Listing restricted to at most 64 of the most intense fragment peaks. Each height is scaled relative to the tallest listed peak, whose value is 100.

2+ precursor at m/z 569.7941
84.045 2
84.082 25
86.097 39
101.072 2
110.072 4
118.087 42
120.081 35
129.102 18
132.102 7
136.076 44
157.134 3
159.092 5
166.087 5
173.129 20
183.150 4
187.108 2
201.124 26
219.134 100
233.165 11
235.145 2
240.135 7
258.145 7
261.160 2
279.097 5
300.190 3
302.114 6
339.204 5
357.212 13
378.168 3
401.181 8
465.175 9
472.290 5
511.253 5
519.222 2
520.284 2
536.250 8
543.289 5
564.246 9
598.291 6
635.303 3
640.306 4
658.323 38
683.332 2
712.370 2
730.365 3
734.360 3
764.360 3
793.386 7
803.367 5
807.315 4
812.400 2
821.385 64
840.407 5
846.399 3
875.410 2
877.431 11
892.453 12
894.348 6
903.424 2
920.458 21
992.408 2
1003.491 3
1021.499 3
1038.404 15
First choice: KEVWDYVTV - confident
Modified residues: none | Chemical formula: C54H79N11O16 | Precursor error: +2.7 ppm | Intensity explained: 67% | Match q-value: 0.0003 | Protein's organism: Homo sapiens | Order taken from the database: K1-E2
Ion assignments:
219.134  y2
821.385  b6
136.076  imm Y
118.087  y1
658.323  b5
201.124  y2-H2O
84.082  imm K-NH3
920.458  b7
357.212  b3
892.453  a7
564.246  VWDY internal
465.175  WDY internal
401.181  VWD internal
258.145  b2
793.386  a6
240.135  b2-H2O
302.114  WD internal
159.092  imm W
511.253  b8++
543.289  b4
279.097  DY internal
339.204  b3-H2O
803.367  b6-H2O
640.306  b5-H2O
1003.491  b8-H2O
1021.499  b8
300.190  y3-H2O
378.168  DYV internal
764.360  y6-H2O
84.045  imm E-H2O
903.424  b7-NH3

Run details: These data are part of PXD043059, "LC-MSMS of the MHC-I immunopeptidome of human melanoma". The biological material was derived from Homo sapiens. Experimental condition: extract: MHC class I immunoprecipitated peptides. Protease: none. Instrument | orbitrap.